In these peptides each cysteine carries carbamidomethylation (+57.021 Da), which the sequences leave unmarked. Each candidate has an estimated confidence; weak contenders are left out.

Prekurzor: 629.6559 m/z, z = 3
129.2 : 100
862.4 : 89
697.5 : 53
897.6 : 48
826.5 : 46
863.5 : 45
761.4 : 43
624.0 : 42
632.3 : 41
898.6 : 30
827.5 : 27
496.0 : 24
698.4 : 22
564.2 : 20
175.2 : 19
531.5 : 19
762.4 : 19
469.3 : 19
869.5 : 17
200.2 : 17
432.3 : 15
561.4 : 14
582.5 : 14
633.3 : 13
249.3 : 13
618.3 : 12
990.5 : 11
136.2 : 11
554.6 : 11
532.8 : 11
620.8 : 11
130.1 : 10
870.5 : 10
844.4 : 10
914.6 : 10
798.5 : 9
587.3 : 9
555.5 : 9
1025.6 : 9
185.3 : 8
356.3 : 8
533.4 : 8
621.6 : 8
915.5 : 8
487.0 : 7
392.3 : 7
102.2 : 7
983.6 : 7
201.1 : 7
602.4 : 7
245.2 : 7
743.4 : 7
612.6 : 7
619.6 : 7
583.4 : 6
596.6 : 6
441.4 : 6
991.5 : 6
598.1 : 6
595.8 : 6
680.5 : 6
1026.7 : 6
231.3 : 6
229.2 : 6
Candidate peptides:
1. RAQILDEAKTEAEQER (99%)
Mods: none
Chemical formula: C77H131N25O30
Share of listed intensity explained: 78%
Backbone bonds with an ion: 12 of 15
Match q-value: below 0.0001
Annotated peaks:
175.2	y1+
432.3	y3+
561.4	y4+
632.3	y5+
761.4	y6+
862.4	y7+
990.5	y8+
496.0	y8++
531.5	y9++
595.8	y10++
356.3	b3+
469.3	b4+
582.5	b5+
697.5	b6+
826.5	b7+
897.6	b8+
1025.6	b9+
564.2	b10++
743.4	y6-H2O+
844.4	y7-H2O+
680.5	b6-NH3+
619.6	b11-H2O++
129.2	a1+
200.2	a2+
441.4	a4+
798.5	a7+
624.0	p-H2O+++
583.4	b5+ iso1
633.3	y5+ iso1
698.4	b6+ iso1
762.4	y6+ iso1
827.5	b7+ iso1
863.5	y7+ iso1
898.6	b8+ iso1
991.5	y8+ iso1
1026.7	b9+ iso1

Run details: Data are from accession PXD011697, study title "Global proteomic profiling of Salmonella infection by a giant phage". The protease here was trypsin. Measured on Orbitrap Fusion Lumos. Fragment masses are of low resolution, good to about 0.5 m/z.